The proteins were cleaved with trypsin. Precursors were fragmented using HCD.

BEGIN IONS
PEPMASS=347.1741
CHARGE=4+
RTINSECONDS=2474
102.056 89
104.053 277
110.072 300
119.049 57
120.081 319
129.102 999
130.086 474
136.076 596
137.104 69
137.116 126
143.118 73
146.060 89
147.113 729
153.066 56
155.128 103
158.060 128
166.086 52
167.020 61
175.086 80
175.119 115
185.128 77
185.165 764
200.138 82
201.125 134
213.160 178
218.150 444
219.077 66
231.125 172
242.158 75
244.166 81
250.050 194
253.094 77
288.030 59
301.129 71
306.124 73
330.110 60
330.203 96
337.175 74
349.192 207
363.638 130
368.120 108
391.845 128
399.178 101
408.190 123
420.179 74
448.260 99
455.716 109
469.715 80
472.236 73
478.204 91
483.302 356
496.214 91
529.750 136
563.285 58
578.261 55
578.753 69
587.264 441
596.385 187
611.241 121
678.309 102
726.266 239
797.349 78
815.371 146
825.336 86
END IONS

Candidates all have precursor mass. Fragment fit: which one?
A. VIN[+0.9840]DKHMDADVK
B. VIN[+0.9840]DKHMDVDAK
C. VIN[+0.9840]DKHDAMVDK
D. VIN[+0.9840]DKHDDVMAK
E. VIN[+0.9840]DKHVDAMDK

D, peptide VIN[+0.9840]DKHDDVMAK.

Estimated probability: 0.99
What each peak is: 104.053 -> imm(M) | 110.072 -> imm(H) | 129.102 -> y1-H2O | 130.086 -> y1-NH3 | 147.113 -> y1 | 185.165 -> a2 | 200.138 -> y2-H2O | 201.125 -> y2-NH3 | 213.160 -> b2 | 218.150 -> y2 | 253.094 -> int HD | 349.192 -> y3 | 368.120 -> int HDD | 391.845 -> y10^3+ | 408.190 -> y7^2+ | 448.260 -> y4 | 469.715 -> b8^2+ | 472.236 -> y8^2+ | 496.214 -> int N[+0.9840]DKH | 529.750 -> y9^2+ | 563.285 -> y5 | 578.261 -> y10-H2O^2+ | 578.753 -> y10-NH3^2+ | 587.264 -> y10^2+ | 678.309 -> y6 | 815.371 -> y7